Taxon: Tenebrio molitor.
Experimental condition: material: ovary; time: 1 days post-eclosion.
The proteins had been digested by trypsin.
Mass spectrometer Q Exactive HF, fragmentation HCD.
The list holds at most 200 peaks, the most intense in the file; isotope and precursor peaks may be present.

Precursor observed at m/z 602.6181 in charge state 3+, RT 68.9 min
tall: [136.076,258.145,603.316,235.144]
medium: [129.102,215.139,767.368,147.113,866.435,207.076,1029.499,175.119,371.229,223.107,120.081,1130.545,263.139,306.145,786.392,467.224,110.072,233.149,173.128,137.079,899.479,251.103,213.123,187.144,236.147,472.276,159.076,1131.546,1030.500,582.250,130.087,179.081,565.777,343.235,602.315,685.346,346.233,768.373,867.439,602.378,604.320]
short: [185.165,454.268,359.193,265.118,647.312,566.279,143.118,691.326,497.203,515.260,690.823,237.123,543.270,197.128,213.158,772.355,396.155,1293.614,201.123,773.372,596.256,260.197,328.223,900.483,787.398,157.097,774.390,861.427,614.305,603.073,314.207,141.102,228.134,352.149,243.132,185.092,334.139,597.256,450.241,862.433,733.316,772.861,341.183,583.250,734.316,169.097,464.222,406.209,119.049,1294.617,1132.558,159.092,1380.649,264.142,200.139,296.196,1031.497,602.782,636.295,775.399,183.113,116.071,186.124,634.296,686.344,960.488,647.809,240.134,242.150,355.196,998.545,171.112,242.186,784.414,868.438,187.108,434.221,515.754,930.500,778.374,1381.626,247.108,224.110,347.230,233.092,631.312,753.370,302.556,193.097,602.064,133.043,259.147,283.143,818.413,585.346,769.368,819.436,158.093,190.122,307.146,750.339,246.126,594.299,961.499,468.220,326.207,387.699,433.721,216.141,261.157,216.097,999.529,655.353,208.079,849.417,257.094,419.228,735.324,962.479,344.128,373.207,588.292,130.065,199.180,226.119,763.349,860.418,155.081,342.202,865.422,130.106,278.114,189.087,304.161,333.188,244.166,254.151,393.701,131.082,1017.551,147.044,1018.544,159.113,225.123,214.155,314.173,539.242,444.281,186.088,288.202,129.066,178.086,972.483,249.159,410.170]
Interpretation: YVYSYTYVK[Carbamidomethyl]DYER (confidence 85%); else YVYSYTYVKD[Carbamidomethyl]YER (confidence 5%)
The site of the modification is ambiguous.
Chemical formula: C85H116N18O26
Precursor error: +0.9 ppm
Share of listed intensity explained: 36%
Bond coverage: 11 of 12
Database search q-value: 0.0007
Measured neutral mass: 1804.832 Da
Interpreted peaks, assuming the first: 136.076 immonium Y, 137.079 immonium Y M+1, 158.093 y1-NH3, 175.119 y1, 235.144 a2, 236.147 a2 M+1, 263.139 b2, 264.142 b2 M+1, 304.161 y2, 334.139 internal SYT-H2O, 352.149 internal SYT, 433.721 y6 2+, 467.224 y3, 565.777 y8 2+, 566.279 y8 2+ M+1, 582.250 y4, 583.250 y4 M+1, 647.312 y9 2+, 647.809 y9 2+ M+1, 690.823 y10 2+, 691.326 y10 2+ M+1, 750.339 y5-NH3, 763.349 y11-H2O 2+, 767.368 y5, 768.373 y5 M+1, 772.355 y11 2+, 772.861 y11 2+ M+1, 849.417 y6-NH3, 866.435 y6, 867.439 y6 M+1, 868.438 y6 M+2, 1029.499 y7, 1030.500 y7 M+1, 1031.497 y7 M+2, 1130.545 y8, 1131.546 y8 M+1, 1132.558 y8 M+2, 1293.614 y9, 1294.617 y9 M+1, 1380.649 y10